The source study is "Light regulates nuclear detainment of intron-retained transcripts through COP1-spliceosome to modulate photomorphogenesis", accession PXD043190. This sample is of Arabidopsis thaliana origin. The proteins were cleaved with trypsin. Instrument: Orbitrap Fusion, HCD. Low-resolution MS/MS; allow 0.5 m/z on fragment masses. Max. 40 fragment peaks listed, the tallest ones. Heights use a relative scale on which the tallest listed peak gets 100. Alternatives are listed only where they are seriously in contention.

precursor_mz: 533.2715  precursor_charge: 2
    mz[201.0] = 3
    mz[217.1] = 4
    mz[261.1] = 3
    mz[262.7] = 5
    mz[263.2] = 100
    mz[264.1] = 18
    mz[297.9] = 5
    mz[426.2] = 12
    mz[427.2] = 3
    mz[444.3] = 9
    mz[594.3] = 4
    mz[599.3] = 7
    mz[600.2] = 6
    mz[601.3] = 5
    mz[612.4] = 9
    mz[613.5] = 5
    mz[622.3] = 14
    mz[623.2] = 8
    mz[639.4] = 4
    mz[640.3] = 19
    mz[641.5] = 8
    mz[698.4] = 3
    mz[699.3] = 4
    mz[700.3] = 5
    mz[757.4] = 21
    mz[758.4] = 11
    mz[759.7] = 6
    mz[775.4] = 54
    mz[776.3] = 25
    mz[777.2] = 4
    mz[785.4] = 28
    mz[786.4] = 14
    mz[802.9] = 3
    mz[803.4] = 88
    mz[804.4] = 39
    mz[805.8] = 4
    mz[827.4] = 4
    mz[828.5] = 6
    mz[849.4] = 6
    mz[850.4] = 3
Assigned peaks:
- 263.2: y2 +PF
- 426.2: y3 +Y
- 622.3: y5 +PV
- 849.4: y7 +AR
- 217.1: b2 +ES
- 444.3: b4 +AR
- 640.3: b6 +PV
- 803.4: b7 +Y
- 785.4: b7-H2O
- 612.4: a6
- 775.4: a7
- 641.5: b6 13C
- 804.4: b7 13C
- 850.4: y7 13C
Putative peptide: ESARPVYPF
Match probability: 0.98
Modified residues: none
Chemical formula: C50H72N12O14
Precursor mass error: -0.6 ppm
Intensity explained: 68%
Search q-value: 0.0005
Observed mass: 1064.528 Da
Specificity: one end was not made by the enzyme